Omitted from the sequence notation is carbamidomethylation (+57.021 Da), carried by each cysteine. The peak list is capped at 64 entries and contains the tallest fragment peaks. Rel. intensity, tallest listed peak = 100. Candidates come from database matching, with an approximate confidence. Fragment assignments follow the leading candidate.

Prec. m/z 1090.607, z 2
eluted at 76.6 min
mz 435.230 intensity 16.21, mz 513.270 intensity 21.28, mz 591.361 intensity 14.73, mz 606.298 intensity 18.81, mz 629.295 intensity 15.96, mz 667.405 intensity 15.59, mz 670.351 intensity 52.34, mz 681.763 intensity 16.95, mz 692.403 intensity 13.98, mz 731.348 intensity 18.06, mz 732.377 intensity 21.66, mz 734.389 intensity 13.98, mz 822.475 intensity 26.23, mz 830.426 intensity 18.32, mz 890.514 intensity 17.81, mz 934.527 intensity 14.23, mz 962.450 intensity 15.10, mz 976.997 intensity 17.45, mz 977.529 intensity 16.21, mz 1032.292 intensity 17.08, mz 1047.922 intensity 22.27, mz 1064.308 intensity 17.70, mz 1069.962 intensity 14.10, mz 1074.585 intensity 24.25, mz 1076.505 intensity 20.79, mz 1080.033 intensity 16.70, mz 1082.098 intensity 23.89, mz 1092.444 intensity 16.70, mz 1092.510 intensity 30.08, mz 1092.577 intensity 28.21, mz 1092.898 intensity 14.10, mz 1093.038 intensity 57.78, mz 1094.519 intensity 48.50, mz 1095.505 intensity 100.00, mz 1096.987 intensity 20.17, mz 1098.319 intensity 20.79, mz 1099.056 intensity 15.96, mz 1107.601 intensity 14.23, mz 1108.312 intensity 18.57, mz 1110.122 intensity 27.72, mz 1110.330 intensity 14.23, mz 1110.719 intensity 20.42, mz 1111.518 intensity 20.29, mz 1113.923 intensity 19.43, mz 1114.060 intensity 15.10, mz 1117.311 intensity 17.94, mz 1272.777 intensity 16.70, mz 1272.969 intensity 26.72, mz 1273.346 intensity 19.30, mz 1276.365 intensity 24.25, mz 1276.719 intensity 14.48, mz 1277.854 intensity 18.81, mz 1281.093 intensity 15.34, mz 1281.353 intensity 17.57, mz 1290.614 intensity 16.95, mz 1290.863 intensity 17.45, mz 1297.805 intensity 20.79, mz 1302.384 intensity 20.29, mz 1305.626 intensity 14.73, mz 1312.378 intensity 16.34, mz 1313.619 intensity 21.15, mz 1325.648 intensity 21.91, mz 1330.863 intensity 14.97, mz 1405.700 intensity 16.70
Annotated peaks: 732.377 -> y8+, 1074.585 -> y12+, 1276.719 -> b14+, 1082.098 -> precursor-NH3++
Assignment: LGGSSGPLPQVIGLTASVGVGDAK - 60%
Measured neutral mass: 2179.199 Da

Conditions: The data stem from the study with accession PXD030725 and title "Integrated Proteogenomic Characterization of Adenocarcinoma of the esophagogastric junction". Taxonomy: Homo sapiens. Sample conditions: material: esophagogastric junction tissue. The proteins underwent trypsin digestion. Mass spectrometer: autoflex.